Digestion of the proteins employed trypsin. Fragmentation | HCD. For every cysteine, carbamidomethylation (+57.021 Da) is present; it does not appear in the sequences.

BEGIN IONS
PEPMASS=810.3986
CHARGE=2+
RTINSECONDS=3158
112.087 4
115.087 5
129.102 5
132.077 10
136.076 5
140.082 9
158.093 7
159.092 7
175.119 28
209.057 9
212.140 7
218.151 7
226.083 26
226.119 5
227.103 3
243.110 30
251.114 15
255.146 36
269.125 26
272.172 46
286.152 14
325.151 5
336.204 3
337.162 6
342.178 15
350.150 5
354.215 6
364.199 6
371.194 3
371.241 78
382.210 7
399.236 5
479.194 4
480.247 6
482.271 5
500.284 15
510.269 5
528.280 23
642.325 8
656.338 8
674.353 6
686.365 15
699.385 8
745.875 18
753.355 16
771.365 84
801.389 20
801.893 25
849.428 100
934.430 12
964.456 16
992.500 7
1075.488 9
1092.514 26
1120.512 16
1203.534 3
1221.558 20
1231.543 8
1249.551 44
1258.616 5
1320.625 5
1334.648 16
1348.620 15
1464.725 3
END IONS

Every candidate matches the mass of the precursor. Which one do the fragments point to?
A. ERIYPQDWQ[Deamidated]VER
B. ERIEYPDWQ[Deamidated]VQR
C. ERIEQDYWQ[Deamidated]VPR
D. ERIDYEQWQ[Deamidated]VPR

Answer: C

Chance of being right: 0.99
Matched peaks: 175.119 is y1, 272.172 is y2, 371.241 is y3, 500.284 is y4, 686.365 is y5, 849.428 is y6, 964.456 is y7, 1092.514 is y8, 1221.558 is y9, 1334.648 is y10, 745.875 is y11++, 286.152 is b2, 399.236 is b3, 528.280 is b4, 656.338 is b5, 771.365 is b6, 934.430 is b7, 1120.512 is b8, 1249.551 is b9, 1348.620 is b10, 158.093 is y1-NH3, 255.146 is y2-NH3, 354.215 is y3-NH3, 482.271 is y4-H2O, 1075.488 is y8-NH3, 269.125 is b2-NH3, 382.210 is b3-NH3, 510.269 is b4-H2O, 753.355 is b6-H2O, 1231.543 is b9-H2O, 1320.625 is a10, 801.389 is parent-H2O++, 350.150 is int. YW, 371.194 is int. IEQ, 479.194 is int. YWQ[Deamidated], 112.087 is imm. R-NH3, 136.076 is imm. Y, 159.092 is imm. W, 801.893 is parent-H2O++ 13C